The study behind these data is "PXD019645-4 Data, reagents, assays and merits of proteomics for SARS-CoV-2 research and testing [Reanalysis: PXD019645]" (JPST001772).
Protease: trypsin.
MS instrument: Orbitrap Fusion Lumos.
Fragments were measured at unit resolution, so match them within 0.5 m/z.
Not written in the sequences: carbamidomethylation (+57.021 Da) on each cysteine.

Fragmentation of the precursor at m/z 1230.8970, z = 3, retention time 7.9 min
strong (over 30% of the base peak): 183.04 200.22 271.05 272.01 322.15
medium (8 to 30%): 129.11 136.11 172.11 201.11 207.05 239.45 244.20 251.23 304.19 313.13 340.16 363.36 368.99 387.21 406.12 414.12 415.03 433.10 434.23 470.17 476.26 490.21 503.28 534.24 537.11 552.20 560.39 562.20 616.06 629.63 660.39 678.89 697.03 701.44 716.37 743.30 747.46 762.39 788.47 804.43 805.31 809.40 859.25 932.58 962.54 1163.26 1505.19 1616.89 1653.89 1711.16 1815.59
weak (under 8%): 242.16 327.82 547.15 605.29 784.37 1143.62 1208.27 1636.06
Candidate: AQAYSYTESDSGEPDHTTVTNSTSTQQGSLFRPK
Match probability: 0.90
Mods: none
Chemical formula: C155H236N44O61
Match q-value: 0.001
Peaks accounted for:
244.20,y2+
547.15,y4+
660.39,y5+
747.46,y6+
804.43,y7+
932.58,y8+
859.25,y24+++
1711.16,y31++
200.22,b2+
271.05,b3+
129.11,y1-H2O+
1143.62,y10-H2O+
183.04,b2-NH3+
503.28,b5-H2O+
172.11,a2+
406.12,a4+
136.11,Y immonium